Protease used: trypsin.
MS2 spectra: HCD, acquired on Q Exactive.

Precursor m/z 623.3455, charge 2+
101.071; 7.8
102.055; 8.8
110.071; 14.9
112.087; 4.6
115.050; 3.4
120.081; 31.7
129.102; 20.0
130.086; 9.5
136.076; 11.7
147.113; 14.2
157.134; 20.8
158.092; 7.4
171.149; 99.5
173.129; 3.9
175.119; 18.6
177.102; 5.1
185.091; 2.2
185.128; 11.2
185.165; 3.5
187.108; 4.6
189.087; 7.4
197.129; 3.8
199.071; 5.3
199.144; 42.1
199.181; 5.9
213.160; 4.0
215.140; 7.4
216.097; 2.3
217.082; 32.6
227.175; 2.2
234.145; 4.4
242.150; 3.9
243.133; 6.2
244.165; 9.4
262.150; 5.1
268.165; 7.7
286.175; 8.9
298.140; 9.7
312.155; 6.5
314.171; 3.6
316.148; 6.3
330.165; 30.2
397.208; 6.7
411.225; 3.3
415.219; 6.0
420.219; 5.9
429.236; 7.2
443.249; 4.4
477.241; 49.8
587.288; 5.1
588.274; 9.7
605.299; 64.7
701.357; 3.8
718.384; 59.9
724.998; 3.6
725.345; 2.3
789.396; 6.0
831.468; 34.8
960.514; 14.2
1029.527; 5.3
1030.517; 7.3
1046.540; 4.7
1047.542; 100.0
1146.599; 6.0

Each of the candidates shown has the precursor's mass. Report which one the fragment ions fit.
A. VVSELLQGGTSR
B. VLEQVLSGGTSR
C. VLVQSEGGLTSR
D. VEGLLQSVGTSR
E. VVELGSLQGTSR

Candidate A.

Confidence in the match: very high, 99%
Matched peaks: 101.071 immonium Q | 102.055 immonium E | 112.087 immonium R-NH3 | 115.050 GG internal | 158.092 y1-NH3 | 171.149 a2 | 175.119 y1 | 187.108 VS internal | 189.087 TS internal | 199.071 SE-H2O internal | 199.144 b2 | 199.181 LL-CO internal | 215.140 EL-CO internal | 216.097 GGT internal | 217.082 SE internal | 227.175 LL internal | 242.150 LQ internal | 243.133 EL internal | 262.150 y2 | 268.165 b3-H2O | 286.175 b3 | 298.140 VSE-H2O internal | 312.155 SEL-H2O internal | 316.148 VSE internal | 330.165 SEL internal | 397.208 b4-H2O | 415.219 b4 | 420.219 y4 | 429.236 VSEL internal | 443.249 SELL internal | 477.241 y5 | 587.288 y6-H2O | 588.274 y6-NH3 | 605.299 y6 | 701.357 y7-NH3 | 718.384 y7 | 831.468 y8 | 960.514 y9 | 1029.527 y10-H2O | 1030.517 y10-NH3 | 1047.542 y10